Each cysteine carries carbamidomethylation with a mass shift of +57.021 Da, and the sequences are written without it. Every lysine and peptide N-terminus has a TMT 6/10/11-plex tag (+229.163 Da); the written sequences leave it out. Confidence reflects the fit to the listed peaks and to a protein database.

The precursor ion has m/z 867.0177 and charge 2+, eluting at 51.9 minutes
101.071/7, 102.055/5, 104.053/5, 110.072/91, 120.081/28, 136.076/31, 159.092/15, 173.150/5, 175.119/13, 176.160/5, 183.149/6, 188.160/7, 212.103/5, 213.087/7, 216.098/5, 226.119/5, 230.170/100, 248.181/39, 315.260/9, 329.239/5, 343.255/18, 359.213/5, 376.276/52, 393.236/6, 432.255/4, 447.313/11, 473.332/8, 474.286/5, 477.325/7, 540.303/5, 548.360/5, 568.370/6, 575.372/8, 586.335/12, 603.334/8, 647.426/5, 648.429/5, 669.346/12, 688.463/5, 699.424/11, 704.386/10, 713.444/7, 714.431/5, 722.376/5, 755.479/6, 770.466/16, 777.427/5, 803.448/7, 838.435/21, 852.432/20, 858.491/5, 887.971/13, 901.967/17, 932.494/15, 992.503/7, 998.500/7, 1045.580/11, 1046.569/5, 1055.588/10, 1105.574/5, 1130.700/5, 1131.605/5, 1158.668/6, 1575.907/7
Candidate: LMETVELLQAK
Certainty: 99%
Alternatives: -
Elemental formula: C72[13C]8H139N15[15N]2O22S
Calculated mass: 1732.0210 Da
Error: -0.1 ppm
Bonds covered: 9 of 10
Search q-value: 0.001
Source protein: Dynactin subunit 2 (DCTN2, Q13561)
Residues: 257-267
Protein's organism: Homo sapiens
Neutral mass: 1732.021 Da
Termini: one end was not made by the enzyme
Marked peaks: 230.17: tag ion; 376.28: y1; 343.26: b1; 932.49: b6; 1045.58: b7; 447.31: y2; 704.39: b4; 315.26: a1; 575.37: y3; 603.33: b3; 803.45: b5; 101.07: immonium Q; 1158.67: b8; 102.06: immonium E; 1130.70: y8; 104.05: immonium M

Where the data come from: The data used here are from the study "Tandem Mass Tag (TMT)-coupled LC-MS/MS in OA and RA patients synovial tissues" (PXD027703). Biological source: Homo sapiens. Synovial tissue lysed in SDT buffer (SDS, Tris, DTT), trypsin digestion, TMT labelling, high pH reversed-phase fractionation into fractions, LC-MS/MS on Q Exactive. Experimental condition: run type: fraction series; material: synovial tissue; mixed groups: rheumatoid arthritis pools and osteoarthritis pools; extract: high pH reversed-phase peptide fraction. The peptides result from digestion with trypsin. MS/MS on Q Exactive, fragmentation by HCD.